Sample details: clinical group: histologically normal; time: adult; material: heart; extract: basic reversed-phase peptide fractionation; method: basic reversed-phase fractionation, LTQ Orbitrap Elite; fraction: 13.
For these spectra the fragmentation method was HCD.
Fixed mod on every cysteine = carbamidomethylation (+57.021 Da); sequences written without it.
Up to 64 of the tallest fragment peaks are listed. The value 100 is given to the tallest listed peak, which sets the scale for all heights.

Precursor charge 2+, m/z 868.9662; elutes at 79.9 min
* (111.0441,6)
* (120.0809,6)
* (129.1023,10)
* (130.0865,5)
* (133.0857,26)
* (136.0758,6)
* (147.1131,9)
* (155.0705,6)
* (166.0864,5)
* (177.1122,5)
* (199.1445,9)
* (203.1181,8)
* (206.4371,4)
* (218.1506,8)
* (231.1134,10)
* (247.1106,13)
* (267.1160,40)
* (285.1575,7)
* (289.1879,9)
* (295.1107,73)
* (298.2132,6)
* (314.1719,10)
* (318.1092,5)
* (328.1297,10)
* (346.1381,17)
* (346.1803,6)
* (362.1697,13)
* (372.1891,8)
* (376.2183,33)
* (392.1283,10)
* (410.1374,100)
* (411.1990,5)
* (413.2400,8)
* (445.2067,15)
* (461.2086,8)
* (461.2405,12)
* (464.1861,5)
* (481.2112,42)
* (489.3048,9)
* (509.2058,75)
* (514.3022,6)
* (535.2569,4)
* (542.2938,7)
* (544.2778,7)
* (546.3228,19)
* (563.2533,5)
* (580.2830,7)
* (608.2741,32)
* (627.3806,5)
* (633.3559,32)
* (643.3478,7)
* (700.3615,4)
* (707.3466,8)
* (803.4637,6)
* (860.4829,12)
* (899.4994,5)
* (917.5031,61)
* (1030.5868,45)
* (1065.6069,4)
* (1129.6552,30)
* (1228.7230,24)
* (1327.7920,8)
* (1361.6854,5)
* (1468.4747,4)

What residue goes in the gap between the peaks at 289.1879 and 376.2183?
The gap amounts to 87.0304; the matching residue is serine (S) at residue mass 87.0320.

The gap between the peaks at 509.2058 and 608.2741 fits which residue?
Observed difference: 99.0683. Matching residue: valine (V). Residue mass: 99.0684.

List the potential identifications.
M[Oxidation]FDVVVIGGGISGLSAAK 99%

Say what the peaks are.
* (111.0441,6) [?]
* (120.0809,6) [F immonium]
* (129.1023,10) [y1-18]
* (130.0865,5) [y1-17]
* (133.0857,26) [?]
* (136.0758,6) [?]
* (147.1131,9) [y1]
* (155.0705,6) [?]
* (166.0864,5) [?]
* (177.1122,5) [?]
* (199.1445,9) [VV internal]
* (203.1181,8) [?]
* (206.4371,4) [?]
* (218.1506,8) [y2]
* (231.1134,10) [b2-64]
* (247.1106,13) [?]
* (267.1160,40) [a2]
* (285.1575,7) [IGGG internal]
* (289.1879,9) [y3]
* (295.1107,73) [b2]
* (298.2132,6) [VVV internal]
* (314.1719,10) [DVV internal]
* (318.1092,5) [?]
* (328.1297,10) [?]
* (346.1381,17) [b3-64]
* (346.1803,6) [?]
* (362.1697,13) [FDV internal]
* (372.1891,8) [?]
* (376.2183,33) [y4]
* (392.1283,10) [b3-18]
* (410.1374,100) [b3]
* (411.1990,5) [?]
* (413.2400,8) [DVVV internal]
* (445.2067,15) [b4-64]
* (461.2086,8) [?]
* (461.2405,12) [FDVV internal]
* (464.1861,5) [?]
* (481.2112,42) [a4]
* (489.3048,9) [y5]
* (509.2058,75) [b4]
* (514.3022,6) [?]
* (535.2569,4) [?]
* (542.2938,7) [?]
* (544.2778,7) [b5-64]
* (546.3228,19) [y6]
* (563.2533,5) [?]
* (580.2830,7) [a5]
* (608.2741,32) [b5]
* (627.3806,5) [?]
* (633.3559,32) [y7]
* (643.3478,7) [b6-64]
* (700.3615,4) [?]
* (707.3466,8) [b6]
* (803.4637,6) [y9]
* (860.4829,12) [y10]
* (899.4994,5) [y11-18]
* (917.5031,61) [y11]
* (1030.5868,45) [y12]
* (1065.6069,4) [?]
* (1129.6552,30) [y13]
* (1228.7230,24) [y14]
* (1327.7920,8) [y15]
* (1361.6854,5) [?]
* (1468.4747,4) [?]

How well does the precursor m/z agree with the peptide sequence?
The m/z calculates to 868.9662, so the error is 0.0 ppm.

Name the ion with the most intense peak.
m/z 410.1374 is labelled b3, which refers to the first 3 residues (MFD), charge 1+.

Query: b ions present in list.
b2, b3, b4, b5 and b6.